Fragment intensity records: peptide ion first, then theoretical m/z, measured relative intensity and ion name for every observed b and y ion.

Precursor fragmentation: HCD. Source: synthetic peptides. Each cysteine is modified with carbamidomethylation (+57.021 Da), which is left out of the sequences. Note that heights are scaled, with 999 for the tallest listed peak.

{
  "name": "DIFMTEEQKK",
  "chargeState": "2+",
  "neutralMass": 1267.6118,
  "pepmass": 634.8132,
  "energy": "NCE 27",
  "ions": [[147.113, 59, "y1+"], [229.118, 419, "b2+"], [275.208, 52, "y2+"], [376.187, 361, "b3+"], [381.703, 24, "y6++"], [403.266, 44, "y3+"], [447.223, 69, "y7++"], [507.227, 34, "b4+"], [520.758, 999, "y8++"], [532.309, 71, "y4+"], [577.300, 100, "y9++"], [608.275, 24, "b5+"], [661.352, 134, "y5+"], [737.317, 7, "b6+"], [762.399, 552, "y6+"], [866.360, 16, "b7+"], [893.440, 499, "y7+"], [994.419, 10, "b8+"], [1040.508, 560, "y8+"]]
}

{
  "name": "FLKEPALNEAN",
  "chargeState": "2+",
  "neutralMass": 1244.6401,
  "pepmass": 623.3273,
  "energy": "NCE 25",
  "ions": [[133.061, 639, "y1+"], [204.098, 429, "y2+"], [261.160, 470, "b2+"], [333.140, 114, "y3+"], [389.255, 102, "b3+"], [400.239, 19, "b7++"], [447.183, 202, "y4+"], [457.261, 205, "b8++"], [518.297, 416, "b4+"], [521.782, 999, "b9++"], [549.793, 31, "y10++"], [557.301, 526, "b10++"], [560.267, 85, "y5+"], [631.305, 30, "y6+"], [686.387, 201, "b6+"], [728.357, 353, "y7+"], [799.471, 489, "b7+"], [857.400, 132, "y8+"], [913.514, 220, "b8+"], [985.495, 663, "y9+"], [1042.557, 450, "b9+"], [1098.579, 52, "y10+"], [1113.594, 412, "b10+"]]
}

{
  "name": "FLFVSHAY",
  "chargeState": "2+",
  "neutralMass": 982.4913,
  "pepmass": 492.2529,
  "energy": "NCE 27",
  "ions": [[182.081, 32, "y1+"], [253.118, 18, "y2+"], [261.160, 352, "b2+"], [362.177, 49, "y6++"], [366.197, 5, "b6++"], [390.177, 107, "y3+"], [408.228, 47, "b3+"], [418.719, 16, "y7++"], [477.209, 216, "y4+"], [576.278, 197, "y5+"], [723.346, 999, "y6+"], [731.388, 5, "b6+"], [802.425, 6, "b7+"], [836.430, 112, "y7+"]]
}

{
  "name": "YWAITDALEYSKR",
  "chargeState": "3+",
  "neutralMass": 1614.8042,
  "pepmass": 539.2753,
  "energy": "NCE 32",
  "ions": [[175.119, 416, "y1+"], [303.214, 64, "y2+"], [341.680, 48, "y5++"], [350.150, 559, "b2+"], [390.246, 212, "y3+"], [398.222, 64, "y6++"], [421.187, 211, "b3+"], [433.740, 172, "y7++"], [491.254, 180, "y8++"], [534.271, 46, "b4+"], [541.777, 889, "y9++"], [553.309, 639, "y4+"], [598.320, 444, "y10++"], [633.838, 958, "y11++"], [682.352, 813, "y5+"], [726.878, 148, "y12++"], [795.436, 517, "y6+"], [866.473, 464, "y7+"], [981.500, 555, "y8+"], [1082.548, 999, "y9+"]]
}

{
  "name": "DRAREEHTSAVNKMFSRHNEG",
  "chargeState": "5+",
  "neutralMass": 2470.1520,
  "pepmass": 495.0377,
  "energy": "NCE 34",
  "ions": [[205.082, 33, "y2+"], [250.140, 30, "b4++"], [272.135, 41, "b2+"], [298.811, 310, "b7+++"], [314.662, 85, "b5++"], [319.125, 57, "y3+"], [332.493, 180, "b8+++"], [350.162, 91, "y6++"], [361.504, 219, "b9+++"], [369.178, 34, "y9+++"], [379.183, 700, "b6++"], [385.183, 60, "b10+++"], [407.193, 31, "y10+++"], [418.206, 24, "b11+++"], [423.696, 78, "y7++"], [440.216, 45, "y11+++"], [447.712, 999, "b7++"], [456.184, 50, "y4+"], [498.236, 114, "b8++"], [499.274, 61, "b4+"], [541.752, 329, "b9++"], [542.599, 46, "b14+++"], [553.264, 190, "y9++"], [577.271, 927, "b10++"], [610.285, 260, "y10++"], [612.285, 78, "y5+"], [626.805, 269, "b11++"], [659.820, 127, "y11++"], [683.827, 197, "b12++"], [695.338, 135, "y12++"], [699.317, 167, "y6+"], [738.854, 80, "y13++"], [846.385, 311, "y7+"], [977.426, 167, "y8+"], [1105.521, 22, "y9+"]]
}

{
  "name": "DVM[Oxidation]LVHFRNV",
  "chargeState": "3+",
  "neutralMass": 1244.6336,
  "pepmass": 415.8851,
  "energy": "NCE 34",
  "ions": [[118.086, 229, "y1+"], [215.103, 226, "b2+"], [232.129, 32, "y2+"], [336.682, 999, "y5++"], [362.138, 69, "b3+"], [386.217, 316, "y6++"], [388.230, 202, "y3+"], [442.759, 176, "y7++"], [507.763, 40, "b8++"], [516.276, 415, "y8++"], [535.299, 675, "y4+"], [565.811, 14, "y9++"], [574.291, 34, "b5+"], [672.358, 827, "y5+"], [771.426, 358, "y6+"], [884.510, 67, "y7+"]]
}

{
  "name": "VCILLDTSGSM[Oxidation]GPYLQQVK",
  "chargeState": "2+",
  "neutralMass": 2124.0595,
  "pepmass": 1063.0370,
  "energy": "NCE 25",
  "ions": [[147.113, 126, "y1+"], [246.181, 209, "y2+"], [260.106, 523, "b2+"], [373.190, 890, "b3+"], [374.240, 346, "y3+"], [486.274, 710, "b4+"], [502.298, 498, "y4+"], [599.359, 384, "b5+"], [612.308, 20, "y11++"], [615.382, 231, "y5+"], [714.385, 203, "b6+"], [763.861, 22, "y14++"], [815.433, 186, "b7+"], [820.403, 74, "y15++"], [875.499, 225, "y7+"], [876.945, 137, "y16++"], [902.465, 105, "b8+"], [932.520, 705, "y8+"], [933.487, 234, "y17++"], [959.487, 71, "b9+"], [1013.503, 22, "y18++"], [1046.519, 81, "b10+"], [1079.555, 270, "y9+"], [1166.587, 313, "y10+"], [1193.554, 101, "b11+"], [1223.609, 754, "y11+"], [1250.576, 75, "b12+"], [1310.641, 676, "y12+"], [1411.689, 529, "y13+"], [1510.692, 85, "b14+"], [1526.716, 999, "y14+"], [1623.776, 131, "b15+"], [1639.800, 546, "y15+"], [1751.834, 97, "b16+"], [1752.884, 255, "y16+"], [1865.968, 53, "y17+"], [1879.893, 44, "b17+"]]
}

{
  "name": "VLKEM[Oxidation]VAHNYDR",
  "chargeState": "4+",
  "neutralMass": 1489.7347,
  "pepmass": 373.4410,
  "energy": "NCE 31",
  "ions": [[175.119, 611, "y1+"], [290.146, 114, "y2+"], [352.659, 339, "y5++"], [388.178, 155, "y6++"], [426.868, 230, "y10+++"], [437.712, 137, "y7++"], [453.209, 312, "y3+"], [511.230, 110, "y8++"], [567.252, 999, "y4+"], [575.751, 176, "y9++"], [639.798, 202, "y10++"], [704.311, 601, "y5+"], [775.348, 571, "y6+"], [874.417, 270, "y7+"]]
}